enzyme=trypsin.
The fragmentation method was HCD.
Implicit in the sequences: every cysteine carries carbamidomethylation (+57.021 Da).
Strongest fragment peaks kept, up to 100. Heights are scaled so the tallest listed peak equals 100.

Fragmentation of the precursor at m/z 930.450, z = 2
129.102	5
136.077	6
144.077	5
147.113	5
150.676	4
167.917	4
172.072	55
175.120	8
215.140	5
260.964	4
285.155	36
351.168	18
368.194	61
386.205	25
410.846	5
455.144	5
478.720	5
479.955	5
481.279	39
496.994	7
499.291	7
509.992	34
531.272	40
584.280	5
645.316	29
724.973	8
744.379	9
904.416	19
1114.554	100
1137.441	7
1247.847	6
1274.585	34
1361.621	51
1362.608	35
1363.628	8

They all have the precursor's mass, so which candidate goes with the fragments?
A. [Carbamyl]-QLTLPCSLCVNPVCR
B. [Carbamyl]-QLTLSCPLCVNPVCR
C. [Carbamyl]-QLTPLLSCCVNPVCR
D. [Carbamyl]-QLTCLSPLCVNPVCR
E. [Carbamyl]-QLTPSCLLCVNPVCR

B. Match counts for b and y ions: 10 for A, 12 for B, 8 for C, 9 for D and 8 for E.

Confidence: 99%
Identified fragments: {"y1": 175.12, "y4": 531.27, "y5": 645.32, "y6": 744.38, "y7": 904.42, "y9": 1114.55, "y10": 1274.59, "y11": 1361.62, "b1": 172.07, "b2": 285.16, "b3": 386.21, "b4": 499.29, "b3-18": 368.19, "b4-18": 481.28, "a1": 144.08, "int LT": 215.14}